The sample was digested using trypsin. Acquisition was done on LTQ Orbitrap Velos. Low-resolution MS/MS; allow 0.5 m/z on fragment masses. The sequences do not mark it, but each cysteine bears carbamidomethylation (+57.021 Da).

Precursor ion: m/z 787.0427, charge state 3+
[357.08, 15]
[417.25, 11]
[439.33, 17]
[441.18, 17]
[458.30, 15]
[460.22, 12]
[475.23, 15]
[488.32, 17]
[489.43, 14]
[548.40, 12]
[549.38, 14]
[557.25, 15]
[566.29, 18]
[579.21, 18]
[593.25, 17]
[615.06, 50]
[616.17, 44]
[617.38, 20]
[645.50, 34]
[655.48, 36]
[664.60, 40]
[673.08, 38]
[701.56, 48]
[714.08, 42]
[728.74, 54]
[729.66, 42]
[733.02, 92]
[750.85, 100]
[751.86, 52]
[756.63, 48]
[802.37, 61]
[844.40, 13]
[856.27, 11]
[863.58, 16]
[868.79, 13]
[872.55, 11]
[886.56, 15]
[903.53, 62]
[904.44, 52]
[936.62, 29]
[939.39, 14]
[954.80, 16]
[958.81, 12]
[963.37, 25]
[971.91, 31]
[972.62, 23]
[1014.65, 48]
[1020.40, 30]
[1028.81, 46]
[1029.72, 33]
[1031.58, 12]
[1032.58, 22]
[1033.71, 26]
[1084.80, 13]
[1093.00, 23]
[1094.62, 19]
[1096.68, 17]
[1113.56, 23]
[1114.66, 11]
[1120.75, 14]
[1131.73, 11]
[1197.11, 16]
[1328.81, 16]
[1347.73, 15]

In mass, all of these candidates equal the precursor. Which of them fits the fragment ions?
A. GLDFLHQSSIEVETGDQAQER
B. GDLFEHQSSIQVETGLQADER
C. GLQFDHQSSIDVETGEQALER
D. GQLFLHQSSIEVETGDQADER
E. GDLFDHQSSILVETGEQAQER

Answer: C, GLQFDHQSSIDVETGEQALER. Count of matched b and y ions: 8 for A, 3 for B, 19 for C, 4 for D and 3 for E.

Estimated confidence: secure
Peaks accounted for: 417.25 (y3), 488.32 (y4), 802.37 (y7), 903.53 (y8), 1032.58 (y9), 1131.73 (y10), 566.29 (y10^2), 1113.56 (b10), 615.06 (b11^2), 664.60 (b12^2), 728.74 (b13^2), 872.55 (b16^2), 936.62 (b17^2), 971.91 (b18^2), 1028.81 (b19^2), 1093.00 (b20^2), 548.40 (b10-H2O^2), 655.48 (b12-H2O^2), 863.58 (b16-H2O^2), 557.25 (b10^2 or y10-H2O^2), 1114.66 (b10 M+1)